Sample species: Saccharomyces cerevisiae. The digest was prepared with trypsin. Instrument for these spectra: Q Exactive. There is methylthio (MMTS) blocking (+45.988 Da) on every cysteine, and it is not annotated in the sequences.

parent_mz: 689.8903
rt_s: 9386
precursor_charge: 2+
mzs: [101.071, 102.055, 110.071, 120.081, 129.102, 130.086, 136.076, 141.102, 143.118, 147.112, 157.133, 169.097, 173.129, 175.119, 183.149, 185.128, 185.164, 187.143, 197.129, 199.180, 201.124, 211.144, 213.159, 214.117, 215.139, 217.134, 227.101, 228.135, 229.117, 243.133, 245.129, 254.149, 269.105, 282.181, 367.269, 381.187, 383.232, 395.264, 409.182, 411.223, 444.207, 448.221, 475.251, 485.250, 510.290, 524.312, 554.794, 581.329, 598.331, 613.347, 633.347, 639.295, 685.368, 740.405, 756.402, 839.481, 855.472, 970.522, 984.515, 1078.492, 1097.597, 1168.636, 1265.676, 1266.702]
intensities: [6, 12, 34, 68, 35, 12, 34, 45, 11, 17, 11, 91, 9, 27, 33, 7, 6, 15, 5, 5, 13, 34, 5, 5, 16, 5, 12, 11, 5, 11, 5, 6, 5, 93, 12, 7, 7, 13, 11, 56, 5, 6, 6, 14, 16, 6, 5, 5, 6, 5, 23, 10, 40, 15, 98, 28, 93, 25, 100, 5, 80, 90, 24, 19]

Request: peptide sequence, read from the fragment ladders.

The precursor at m/z 689.8903, charge 2+, has a neutral mass of 1377.766 Da.

y series, reading in from the C-terminus, initial value water plus a proton (19.018):
y1 175.119: +156.101 = R
y3 485.250: +310.131 = possibly F + Y (order not shown)
y4 598.331: +113.081 = L/I
y5 685.368: +87.037 = S
y6 756.402: +71.034 = A
y7 855.472: +99.070 = V
y8 984.515: +129.043 = E
y9 1097.597: +113.082 = L/I
y10 1168.636: +71.039 = A
y11 1265.676: +97.040 = P
Mass difference, last y ion to MH+: 113.10 = L/I

b series read N-terminus first; origin at a proton (1.007):
b2 211.144: +210.137 = possibly L/I + P (order not shown)
b3 282.181: +71.037 = A
b4 395.264: +113.083 = L/I
b5 524.312: +129.048 = E

The steps fix LPALEVASL{310.131}R, where a mass stands for residues that they leave open. L is written for L/I.

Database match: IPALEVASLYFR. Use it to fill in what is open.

YF accounts for the 310.131 gap (calc. 310.132).
Calculated mass 1377.766 Da; observed 1377.766 Da.

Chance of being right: 0.99
Peak labels:
mz,ion
102.055,Imm-E
120.081,Imm-F
136.076,Imm-Y
141.102,internal PA-CO
157.133,internal AL-CO
169.097,internal PA
173.129,internal SL-CO
175.119,y1
183.149,a2
185.128,internal AL
201.124,internal SL
211.144,b2
215.139,internal LE-CO
229.117,internal EV
243.133,internal LE
282.181,b3
367.269,a4
395.264,b4
411.223,internal PALE
485.250,y3
510.290,internal PALEV
524.312,b5
581.329,internal PALEVA
598.331,y4
633.347,y11²⁺
685.368,y5
756.402,y6
855.472,y7
984.515,y8
1097.597,y9
1168.636,y10
1265.676,y11